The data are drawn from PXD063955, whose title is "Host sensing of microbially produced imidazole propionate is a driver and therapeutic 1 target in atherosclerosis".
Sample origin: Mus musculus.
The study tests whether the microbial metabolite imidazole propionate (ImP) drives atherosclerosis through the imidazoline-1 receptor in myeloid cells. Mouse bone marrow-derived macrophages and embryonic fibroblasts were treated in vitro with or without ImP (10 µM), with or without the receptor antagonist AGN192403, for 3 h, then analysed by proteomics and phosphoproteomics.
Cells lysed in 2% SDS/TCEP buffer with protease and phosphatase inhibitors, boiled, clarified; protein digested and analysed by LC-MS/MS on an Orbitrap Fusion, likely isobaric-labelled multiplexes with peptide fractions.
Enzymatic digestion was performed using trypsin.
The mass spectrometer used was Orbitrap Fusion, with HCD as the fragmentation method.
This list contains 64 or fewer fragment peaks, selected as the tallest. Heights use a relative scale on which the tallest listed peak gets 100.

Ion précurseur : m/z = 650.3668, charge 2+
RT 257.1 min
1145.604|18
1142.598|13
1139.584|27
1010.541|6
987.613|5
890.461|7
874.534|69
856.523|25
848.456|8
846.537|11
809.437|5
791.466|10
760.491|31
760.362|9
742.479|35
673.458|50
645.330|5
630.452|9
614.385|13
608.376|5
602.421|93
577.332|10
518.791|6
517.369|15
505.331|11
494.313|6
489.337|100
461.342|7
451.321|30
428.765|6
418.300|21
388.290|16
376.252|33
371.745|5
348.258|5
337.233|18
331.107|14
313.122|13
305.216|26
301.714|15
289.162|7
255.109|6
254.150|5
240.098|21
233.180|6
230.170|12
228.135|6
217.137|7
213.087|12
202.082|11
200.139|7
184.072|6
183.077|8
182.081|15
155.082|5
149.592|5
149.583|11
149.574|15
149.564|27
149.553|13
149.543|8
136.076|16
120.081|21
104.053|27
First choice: (+304.21)-AIIASNIMY, probability 0.99
Modifications: a TMTpro tag on the N-terminus; Theoretical neutral mass: 1298.7229 Da; Error: -3.0 ppm; Bond coverage: 8 of 8; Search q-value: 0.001; Protein: Exportin-1 (Xpo1, Q6P5F9); Species: Mus musculus; Order not shown by the fragments: none
Labelled peaks: 104.053 = immonium M | 136.076 = immonium Y | 182.081 = y1 | 184.072 = internal-SN-18 | 200.139 = internal-NI-28 | 202.082 = internal-SN | 228.135 = internal-NI | 305.216 = cleaved tag | 313.122 = y2 | 348.258 = a1 | 376.252 = b1 | 461.342 = a2 | 489.337 = b2 | 602.421 = b3 | 673.458 = b4 | 742.479 = b5-18 | 760.491 = b5 | 846.537 = a6 | 856.523 = b6-18 | 874.534 = b6 | 987.613 = b7